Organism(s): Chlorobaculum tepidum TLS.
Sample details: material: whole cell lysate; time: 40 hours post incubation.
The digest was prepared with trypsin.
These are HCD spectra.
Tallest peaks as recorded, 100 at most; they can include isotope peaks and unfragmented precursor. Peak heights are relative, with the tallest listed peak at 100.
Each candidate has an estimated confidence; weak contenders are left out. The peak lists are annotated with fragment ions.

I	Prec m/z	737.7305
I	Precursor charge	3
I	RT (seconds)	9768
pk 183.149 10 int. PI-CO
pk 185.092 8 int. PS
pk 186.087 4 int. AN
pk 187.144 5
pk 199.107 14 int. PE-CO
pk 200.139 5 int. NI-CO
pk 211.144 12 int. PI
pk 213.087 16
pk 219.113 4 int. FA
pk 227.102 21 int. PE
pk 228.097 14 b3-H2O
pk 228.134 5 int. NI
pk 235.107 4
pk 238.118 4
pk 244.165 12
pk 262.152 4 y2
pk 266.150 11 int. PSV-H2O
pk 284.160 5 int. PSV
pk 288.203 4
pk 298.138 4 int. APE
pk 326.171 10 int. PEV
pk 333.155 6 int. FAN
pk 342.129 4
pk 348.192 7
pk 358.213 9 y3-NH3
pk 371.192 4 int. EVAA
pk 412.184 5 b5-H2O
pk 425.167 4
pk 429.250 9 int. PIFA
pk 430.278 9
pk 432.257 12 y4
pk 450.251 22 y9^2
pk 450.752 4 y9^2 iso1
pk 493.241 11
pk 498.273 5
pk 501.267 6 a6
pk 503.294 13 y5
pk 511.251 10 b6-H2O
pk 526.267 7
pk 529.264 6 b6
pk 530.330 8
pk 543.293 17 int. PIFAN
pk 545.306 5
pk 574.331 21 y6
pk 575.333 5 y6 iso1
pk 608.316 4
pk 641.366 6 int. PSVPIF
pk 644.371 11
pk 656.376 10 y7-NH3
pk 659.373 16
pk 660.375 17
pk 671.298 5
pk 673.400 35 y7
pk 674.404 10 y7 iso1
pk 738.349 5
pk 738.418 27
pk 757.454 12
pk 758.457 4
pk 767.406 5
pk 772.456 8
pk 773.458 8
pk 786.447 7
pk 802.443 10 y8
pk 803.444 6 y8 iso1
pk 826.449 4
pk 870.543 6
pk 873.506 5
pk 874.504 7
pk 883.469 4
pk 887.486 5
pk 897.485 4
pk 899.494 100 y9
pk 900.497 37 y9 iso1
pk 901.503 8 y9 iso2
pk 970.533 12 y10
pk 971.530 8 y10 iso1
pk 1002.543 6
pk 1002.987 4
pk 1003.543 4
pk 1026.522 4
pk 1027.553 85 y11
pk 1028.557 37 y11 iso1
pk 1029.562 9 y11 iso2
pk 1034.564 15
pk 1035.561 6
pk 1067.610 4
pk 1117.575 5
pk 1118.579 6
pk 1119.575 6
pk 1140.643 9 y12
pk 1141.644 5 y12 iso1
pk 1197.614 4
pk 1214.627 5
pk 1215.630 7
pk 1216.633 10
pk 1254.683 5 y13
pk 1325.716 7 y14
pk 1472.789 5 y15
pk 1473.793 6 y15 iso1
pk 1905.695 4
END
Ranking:
* SSAPSVPIFANIGAPEVAAGLSR (99%)
Mods: none
Chemical formula: C98H159N27O31
Calculated monoisotopic mass: 2210.1695 Da
Precursor mass error: +0.1 ppm
Bond coverage: 14 of 22
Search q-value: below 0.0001
Protein match: Isopentenyl-diphosphate delta-isomerase (fni, Q8KFR5)
Order taken from the database: S1-V6, P7-I8, G20-L21, S22-R23